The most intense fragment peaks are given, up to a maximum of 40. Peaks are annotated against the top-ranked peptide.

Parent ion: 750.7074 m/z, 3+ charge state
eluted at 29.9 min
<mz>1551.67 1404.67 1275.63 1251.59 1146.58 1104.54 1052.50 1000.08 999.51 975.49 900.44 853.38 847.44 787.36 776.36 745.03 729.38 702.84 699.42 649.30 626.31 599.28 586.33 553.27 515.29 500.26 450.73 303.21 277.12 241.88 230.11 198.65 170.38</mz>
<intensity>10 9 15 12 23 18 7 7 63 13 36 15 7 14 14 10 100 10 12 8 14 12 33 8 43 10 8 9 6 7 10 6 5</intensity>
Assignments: [(303.21, "y2+ +RK"), (515.29, "y4+ +PD"), (586.33, "y5+ +A"), (699.42, "y6+ +L"), (975.49, "y8+ +EM[+15.9949]"), (1104.54, "y9+ +E"), (1251.59, "y10+ +F"), (626.31, "y10++"), (787.36, "b7+"), (900.44, "b8+ +L"), (450.73, "b8++"), (999.51, "b9+ +V"), (500.26, "b9++"), (1146.58, "b10+ +F"), (1275.63, "b11+ +E"), (1404.67, "b12+ +E"), (702.84, "b12++"), (776.36, "b13++ +M[+15.9949]"), (1052.50, "b18++"), (729.38, "prec-CH4SO+++"), (745.03, "prec-NH3+++")]
Top candidate: VRESGEELVFEEM[+15.9949]LAPDRK
Chance of being right: 99%
PTMs: oxidation on M13
Elemental formula: C96H156N26O34S
Calculated monoisotopic mass: 2249.0998 Da
Error: +0.3 ppm
Matched intensity: 82%
Measured neutral mass: 2249.100 Da
Residues whose order the peaks leave open: V1-E7, P16-D17

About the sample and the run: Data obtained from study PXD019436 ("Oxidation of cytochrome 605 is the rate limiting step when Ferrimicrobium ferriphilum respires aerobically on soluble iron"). The analysed material came from Ferrimicrobium acidiphilum DSM 19497. The sample: strain: DSM 19497; material: cells. Digestion: trypsin. Acquired on Orbitrap Fusion with HCD.